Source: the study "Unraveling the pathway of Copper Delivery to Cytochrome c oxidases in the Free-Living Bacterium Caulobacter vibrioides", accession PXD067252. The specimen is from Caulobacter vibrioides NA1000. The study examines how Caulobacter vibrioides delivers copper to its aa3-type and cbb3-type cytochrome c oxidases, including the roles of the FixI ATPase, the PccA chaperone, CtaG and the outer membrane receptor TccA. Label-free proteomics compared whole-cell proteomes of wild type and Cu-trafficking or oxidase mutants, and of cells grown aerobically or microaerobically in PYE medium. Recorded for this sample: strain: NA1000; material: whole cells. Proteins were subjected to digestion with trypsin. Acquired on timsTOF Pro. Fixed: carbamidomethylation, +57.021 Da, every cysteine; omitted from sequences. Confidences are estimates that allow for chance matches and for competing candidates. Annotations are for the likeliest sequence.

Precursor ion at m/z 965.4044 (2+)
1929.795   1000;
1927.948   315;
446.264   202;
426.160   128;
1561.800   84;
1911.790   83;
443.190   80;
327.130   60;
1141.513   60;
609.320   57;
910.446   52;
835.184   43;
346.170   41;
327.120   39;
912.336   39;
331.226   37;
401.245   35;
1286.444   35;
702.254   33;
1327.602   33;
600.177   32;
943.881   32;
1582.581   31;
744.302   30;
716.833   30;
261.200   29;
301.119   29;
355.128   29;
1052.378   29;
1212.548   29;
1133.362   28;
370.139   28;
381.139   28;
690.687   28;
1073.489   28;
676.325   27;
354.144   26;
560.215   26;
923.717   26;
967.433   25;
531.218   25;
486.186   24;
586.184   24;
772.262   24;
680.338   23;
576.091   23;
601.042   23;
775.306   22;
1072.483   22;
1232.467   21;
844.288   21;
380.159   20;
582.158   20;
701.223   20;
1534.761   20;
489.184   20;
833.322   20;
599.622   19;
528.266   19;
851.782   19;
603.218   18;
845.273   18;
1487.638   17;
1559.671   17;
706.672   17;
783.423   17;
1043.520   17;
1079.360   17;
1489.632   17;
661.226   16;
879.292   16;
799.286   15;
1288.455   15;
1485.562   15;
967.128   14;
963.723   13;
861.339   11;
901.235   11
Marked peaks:
1929.795,prec
446.264,y4
426.160,b5-NH3
443.190,b5
1141.513,y10
609.320,y5
910.446,y8
1327.602,y12
744.302,y13²⁺
301.119,b3
355.128,b4-NH3
1212.548,y11
354.144,b4-H2O
586.184,b6-NH3
772.262,b8-NH3
701.223,b7-NH3
603.218,b6
1487.638,y13
Proposed sequence: QGDAACDAACETAYN(+0.98)ALK
Estimated confidence: 0.85
Modified residues: deamidation on N15
Theoretical neutral mass: 1928.7880 Da
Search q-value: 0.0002
From protein: Proline--tRNA ligase (proS, B8GWT1)
Measured neutral mass: 1928.794 Da
Residues the ladder does not order: Q1-D3, A9-C10, E11-A13, N15-K18